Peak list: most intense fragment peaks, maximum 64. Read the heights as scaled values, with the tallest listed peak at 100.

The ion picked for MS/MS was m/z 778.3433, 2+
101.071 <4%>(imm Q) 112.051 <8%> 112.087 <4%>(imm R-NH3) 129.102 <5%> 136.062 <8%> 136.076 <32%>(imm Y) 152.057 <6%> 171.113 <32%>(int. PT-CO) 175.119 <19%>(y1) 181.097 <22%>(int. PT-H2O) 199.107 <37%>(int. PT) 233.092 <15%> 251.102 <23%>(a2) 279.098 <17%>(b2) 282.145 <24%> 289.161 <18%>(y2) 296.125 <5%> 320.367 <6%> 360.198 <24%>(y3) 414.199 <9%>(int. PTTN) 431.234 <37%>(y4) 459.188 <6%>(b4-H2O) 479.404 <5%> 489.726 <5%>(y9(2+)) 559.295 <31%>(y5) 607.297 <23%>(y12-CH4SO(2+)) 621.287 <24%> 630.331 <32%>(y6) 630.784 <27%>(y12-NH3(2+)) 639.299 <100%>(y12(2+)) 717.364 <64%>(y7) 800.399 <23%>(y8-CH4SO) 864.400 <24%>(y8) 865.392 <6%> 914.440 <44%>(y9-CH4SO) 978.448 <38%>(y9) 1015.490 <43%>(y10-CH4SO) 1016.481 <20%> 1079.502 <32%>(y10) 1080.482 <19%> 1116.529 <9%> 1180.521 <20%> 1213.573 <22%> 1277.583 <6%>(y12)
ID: YDPTTNM(+15.99)SAQAANR
Estimated confidence: 0.99
Not ruled out: -
Mods: oxidation on M7; Backbone bonds with an ion: 11 of 13; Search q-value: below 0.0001; Source protein: Serine/threonine-protein kinase RIO1 (RIOK1, Q9VTL5); Position in protein: 147-160; Measured neutral mass: 1554.672 Da; Order not fixed by the main ion series: Y1-D2, P3-T4

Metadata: The specimen is from Drosophila melanogaster. Cleavage enzyme: trypsin. Run on Q Exactive, fragmented with HCD.